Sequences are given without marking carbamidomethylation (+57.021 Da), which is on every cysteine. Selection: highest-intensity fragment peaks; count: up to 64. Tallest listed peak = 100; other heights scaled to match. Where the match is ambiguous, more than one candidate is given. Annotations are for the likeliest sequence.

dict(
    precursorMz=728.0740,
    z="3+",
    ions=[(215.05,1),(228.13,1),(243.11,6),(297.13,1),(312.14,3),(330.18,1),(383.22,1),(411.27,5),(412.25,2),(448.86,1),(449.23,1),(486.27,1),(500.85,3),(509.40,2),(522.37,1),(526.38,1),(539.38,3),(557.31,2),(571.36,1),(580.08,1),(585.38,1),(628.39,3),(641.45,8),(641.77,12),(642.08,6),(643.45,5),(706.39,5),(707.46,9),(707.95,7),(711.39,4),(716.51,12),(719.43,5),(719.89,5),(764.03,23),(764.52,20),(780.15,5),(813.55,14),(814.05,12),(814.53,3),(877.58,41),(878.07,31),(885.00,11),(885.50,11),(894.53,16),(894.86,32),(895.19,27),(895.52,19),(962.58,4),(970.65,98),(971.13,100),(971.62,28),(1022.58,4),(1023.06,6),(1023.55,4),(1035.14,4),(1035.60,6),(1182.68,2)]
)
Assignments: y(9)++ (500.85), y(12)++ +TAL (643.45), y(13)++ +Q (707.46), y(14)++ +L (764.03), y(15)++ +V (813.55), y(16)++ +Q (877.58), y(18)++ +SV (970.65), y(19)++ +E (1035.14), b(2) +LE (243.11), b(11) (1182.68), y(8)-H2O (885.50), b(3)-H2O (312.14), b(4)-H2O (411.27), b(5)-H2O (539.38), a(6) (628.39), b(4)-H2O isotope (412.25)
Call: LESVQVLQTALPSDLDRVAK, probable
Formula: C95H164N26O32
Calculated monoisotopic mass: 2181.2005 Da
Error: -0.1 ppm
Share of listed intensity explained: 36%
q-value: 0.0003
Source protein: Protein HflK (BAE27_14625, A0A1E7YSV5)
Protein positions: 227-246
Protein's organism: Acidithiobacillus caldus
Measured neutral mass: 2181.200 Da

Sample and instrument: The biological material was derived from Acidithiobacillus caldus. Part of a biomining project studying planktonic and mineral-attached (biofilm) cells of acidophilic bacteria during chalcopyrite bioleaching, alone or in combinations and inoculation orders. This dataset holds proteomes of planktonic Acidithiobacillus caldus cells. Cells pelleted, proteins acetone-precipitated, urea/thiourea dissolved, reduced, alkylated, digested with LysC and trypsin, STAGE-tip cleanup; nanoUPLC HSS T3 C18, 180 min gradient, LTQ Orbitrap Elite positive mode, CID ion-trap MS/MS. Sample conditions: material: planktonic cells. Protease: trypsin. Instrument: LTQ Orbitrap Elite. Fragment masses are of low resolution, good to about 0.5 m/z.